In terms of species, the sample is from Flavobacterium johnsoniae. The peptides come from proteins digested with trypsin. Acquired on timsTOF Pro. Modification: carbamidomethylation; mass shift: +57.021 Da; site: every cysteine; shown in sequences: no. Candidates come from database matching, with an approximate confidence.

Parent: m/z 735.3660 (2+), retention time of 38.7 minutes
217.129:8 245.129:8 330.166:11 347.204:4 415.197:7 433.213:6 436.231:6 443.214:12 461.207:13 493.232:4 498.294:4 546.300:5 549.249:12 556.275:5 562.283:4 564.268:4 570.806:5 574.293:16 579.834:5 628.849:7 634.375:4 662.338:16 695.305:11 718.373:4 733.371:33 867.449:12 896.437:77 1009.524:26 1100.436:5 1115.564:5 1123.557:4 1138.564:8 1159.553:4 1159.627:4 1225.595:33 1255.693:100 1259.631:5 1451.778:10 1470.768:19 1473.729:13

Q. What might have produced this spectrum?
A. MLSEIYALDSAEK
P(correct): 0.99

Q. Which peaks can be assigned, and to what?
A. 896.437 -> y8; 733.371 -> y7; 1225.595 -> y11; 1009.524 -> y9; 662.338 -> y6; 574.293 -> b5; 461.207 -> b4; 549.249 -> y5; 330.166 -> y3-NH3; 1138.564 -> y10; 245.129 -> b2; 433.213 -> a4; 556.275 -> b5-H2O; 546.300 -> a5; 493.232 -> int(SEIY)

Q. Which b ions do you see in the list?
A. b2, b4 and b5.

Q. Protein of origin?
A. Hydroxymethylglutaryl-CoA synthase (BKM63_04585, A0A1J7BXZ1), residues 281 to 293 (other genes whose proteins hold it: 1).

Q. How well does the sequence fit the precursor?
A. Theoretical m/z = 735.3632, thus error = +3.7 ppm.